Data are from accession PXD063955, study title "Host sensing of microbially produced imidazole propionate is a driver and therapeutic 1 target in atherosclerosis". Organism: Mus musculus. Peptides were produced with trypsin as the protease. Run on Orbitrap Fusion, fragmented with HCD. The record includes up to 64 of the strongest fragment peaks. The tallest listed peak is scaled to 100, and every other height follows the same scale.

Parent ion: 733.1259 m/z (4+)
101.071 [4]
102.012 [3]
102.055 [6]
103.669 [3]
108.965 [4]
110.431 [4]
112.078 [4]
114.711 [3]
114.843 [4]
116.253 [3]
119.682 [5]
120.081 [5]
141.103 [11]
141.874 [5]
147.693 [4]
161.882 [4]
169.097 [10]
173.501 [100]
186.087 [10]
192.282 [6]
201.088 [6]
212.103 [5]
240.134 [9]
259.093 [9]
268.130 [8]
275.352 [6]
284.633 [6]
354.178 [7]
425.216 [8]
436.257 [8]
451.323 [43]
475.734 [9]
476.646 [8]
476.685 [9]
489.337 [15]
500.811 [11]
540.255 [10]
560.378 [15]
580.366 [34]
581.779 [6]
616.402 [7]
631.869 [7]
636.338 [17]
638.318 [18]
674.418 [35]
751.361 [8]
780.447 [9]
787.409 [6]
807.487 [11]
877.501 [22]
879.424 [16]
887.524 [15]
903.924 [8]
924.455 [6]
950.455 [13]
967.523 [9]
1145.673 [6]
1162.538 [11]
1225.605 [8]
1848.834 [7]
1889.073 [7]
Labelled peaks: {"451.323": "y1+ +K(tmtpro)", "580.366": "y2+ +E", "807.487": "y5+ +GGL", "967.523": "y6+ +C(cam)", "1225.605": "y8+ +EE", "436.257": "b1+ +(tmtpro)-M", "636.338": "b3+ +AE", "751.361": "b4+ +D", "879.424": "b5+ +Q", "950.455": "b6+ +A", "1162.538": "b8-H2O+", "101.071": "immonium Q", "102.055": "immonium E"}
Best match: (tmtpro)-MAEDQAETIANLIEEC(cam)GGLEK(tmtpro), probability 0.99
Modified residues: a TMTpro tag on the N-terminus, carbamidomethylation on C16 and a TMTpro tag on K21 | Calculated mass: 2928.4706 Da | Precursor error: +1.3 ppm | Intensity explained: 28% | Bonds covered: 10 of 20 | Observed mass: 2928.474 Da